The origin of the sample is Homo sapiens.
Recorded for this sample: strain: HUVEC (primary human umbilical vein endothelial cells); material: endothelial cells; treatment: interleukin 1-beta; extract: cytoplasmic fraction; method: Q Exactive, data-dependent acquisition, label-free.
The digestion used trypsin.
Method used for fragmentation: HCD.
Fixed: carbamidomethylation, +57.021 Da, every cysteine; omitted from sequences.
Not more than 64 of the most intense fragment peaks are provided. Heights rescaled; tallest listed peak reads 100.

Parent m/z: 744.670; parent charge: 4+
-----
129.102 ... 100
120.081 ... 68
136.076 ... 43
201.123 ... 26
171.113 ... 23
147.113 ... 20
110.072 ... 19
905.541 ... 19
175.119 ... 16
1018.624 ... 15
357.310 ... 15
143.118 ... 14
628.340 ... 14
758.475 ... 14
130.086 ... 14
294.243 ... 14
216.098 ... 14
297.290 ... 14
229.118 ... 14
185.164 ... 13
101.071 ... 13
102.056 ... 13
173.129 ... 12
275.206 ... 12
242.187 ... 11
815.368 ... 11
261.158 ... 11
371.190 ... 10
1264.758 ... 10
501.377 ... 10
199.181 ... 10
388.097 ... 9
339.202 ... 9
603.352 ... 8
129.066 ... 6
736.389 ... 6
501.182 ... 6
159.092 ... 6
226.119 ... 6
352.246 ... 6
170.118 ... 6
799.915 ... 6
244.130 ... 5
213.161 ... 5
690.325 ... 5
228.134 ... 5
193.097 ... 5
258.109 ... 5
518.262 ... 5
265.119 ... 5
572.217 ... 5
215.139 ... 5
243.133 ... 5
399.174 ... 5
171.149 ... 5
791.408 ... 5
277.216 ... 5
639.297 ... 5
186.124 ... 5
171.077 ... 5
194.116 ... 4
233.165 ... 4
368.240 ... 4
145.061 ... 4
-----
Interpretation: LGGSQEDQIKNAIDKLFVLFGAEILKK with an M+1 precursor
Probability correct: 55%
Alternatives: LGGSQEDQIKN[+0.9840]AIDKLFVLFGAEILKK [15%]; LGGSQEDQ[+0.9840]IKNAIDKLFVLFGAEILKK [10%]; LGGSQ[+0.9840]EDQIKNAIDKLFVLFGAEILKK [10%]
Protein match: Transaldolase (TALDO1, P37837); Species: Homo sapiens; Neutral mass: 2974.651 Da (M+1 peak)
Ion assignments (best match): {"101.07": "immonium Q", "102.06": "immonium E", "120.08": "immonium F", "129.10": "y1-H2O", "130.09": "y1-NH3", "143.12": "a2", "147.11": "y1", "171.11": "b2", "228.13": "b3", "258.11": "internal-GAE", "275.21": "y2", "371.19": "internal-GAEI", "501.38": "y4", "758.48": "y7", "905.54": "y8", "1018.62": "y9", "1264.76": "y11"}